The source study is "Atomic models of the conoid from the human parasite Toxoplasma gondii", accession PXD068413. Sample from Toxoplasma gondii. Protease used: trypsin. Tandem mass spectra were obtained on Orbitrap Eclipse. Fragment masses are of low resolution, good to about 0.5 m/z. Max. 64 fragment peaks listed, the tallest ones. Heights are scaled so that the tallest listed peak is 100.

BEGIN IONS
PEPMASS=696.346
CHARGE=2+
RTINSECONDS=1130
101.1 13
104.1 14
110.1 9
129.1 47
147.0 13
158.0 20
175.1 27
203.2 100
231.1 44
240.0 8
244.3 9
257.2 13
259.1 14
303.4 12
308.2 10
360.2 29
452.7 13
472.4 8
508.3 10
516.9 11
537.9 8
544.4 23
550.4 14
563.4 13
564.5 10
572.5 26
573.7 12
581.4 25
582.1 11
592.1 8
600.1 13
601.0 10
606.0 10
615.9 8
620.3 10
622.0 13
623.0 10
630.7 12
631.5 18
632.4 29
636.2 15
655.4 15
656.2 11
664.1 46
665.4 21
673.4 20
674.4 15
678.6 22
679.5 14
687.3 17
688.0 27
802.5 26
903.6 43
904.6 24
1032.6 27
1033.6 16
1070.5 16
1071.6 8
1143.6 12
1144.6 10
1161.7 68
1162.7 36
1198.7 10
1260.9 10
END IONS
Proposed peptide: MVEETEELQKR 99%
Modified residues: none | Intensity explained: 45% | Organism: Toxoplasma gondii | Neutral mass: 1390.677 Da | Order not shown by the fragments: M1-V2, L8-Q9
Peak assignments:
m/z 175.1: y1
m/z 303.4: y2
m/z 544.4: y4
m/z 673.4: y5
m/z 802.5: y6
m/z 903.6: y7
m/z 1032.6: y8
m/z 516.9: y8++
m/z 1161.7: y9
m/z 581.4: y9++
m/z 231.1: b2
m/z 360.2: b3
m/z 1143.6: y9-H2O
m/z 203.2: a2
m/z 687.3: p-H2O++
m/z 904.6: y7 13C
m/z 1033.6: y8 13C
m/z 1162.7: y9 13C